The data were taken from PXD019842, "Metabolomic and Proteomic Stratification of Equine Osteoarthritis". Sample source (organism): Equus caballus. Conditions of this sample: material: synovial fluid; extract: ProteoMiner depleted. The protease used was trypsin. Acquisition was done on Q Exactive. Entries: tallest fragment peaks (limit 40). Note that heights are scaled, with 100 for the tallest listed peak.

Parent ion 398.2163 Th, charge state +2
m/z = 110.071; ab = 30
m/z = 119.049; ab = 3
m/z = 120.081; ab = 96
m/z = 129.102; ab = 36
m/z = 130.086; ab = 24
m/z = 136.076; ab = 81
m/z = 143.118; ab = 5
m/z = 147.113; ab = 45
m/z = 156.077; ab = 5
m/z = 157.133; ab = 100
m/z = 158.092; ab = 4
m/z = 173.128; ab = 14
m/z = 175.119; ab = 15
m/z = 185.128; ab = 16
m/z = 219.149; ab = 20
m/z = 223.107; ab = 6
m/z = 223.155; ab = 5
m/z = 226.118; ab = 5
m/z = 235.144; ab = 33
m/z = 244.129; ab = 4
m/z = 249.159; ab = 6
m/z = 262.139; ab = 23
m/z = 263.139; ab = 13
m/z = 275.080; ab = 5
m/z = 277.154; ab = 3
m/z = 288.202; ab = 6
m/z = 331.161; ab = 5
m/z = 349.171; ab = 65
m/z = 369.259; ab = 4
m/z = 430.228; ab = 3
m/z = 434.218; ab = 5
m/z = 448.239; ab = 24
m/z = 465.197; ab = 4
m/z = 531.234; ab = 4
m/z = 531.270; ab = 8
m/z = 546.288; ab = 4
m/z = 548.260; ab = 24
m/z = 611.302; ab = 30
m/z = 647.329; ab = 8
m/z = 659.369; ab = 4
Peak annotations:
147.113  y1
262.139  y2
349.171  y3
448.239  y4
611.302  y5
185.128  b2
129.102  y1-H2O
130.086  y1-NH3
244.129  y2-H2O
331.161  y3-H2O
430.228  y4-H2O
157.133  a2
235.144  YV-CO internal
249.159  LY-CO internal
263.139  YV internal
277.154  LY internal
465.197  YVSD internal
136.076  immonium Y
Ranking:
1. ALYVSDK	secure, 99%
Modified residues: none | Elemental formula: C36H58N8O12 | Calculated monoisotopic mass: 794.4174 Da | Precursor mass error: +0.8 ppm | Explained intensity: 65% | Bonds covered: 5 of 6 | Observed mass: 794.418 Da | Residues whose order the peaks leave open: A1-L2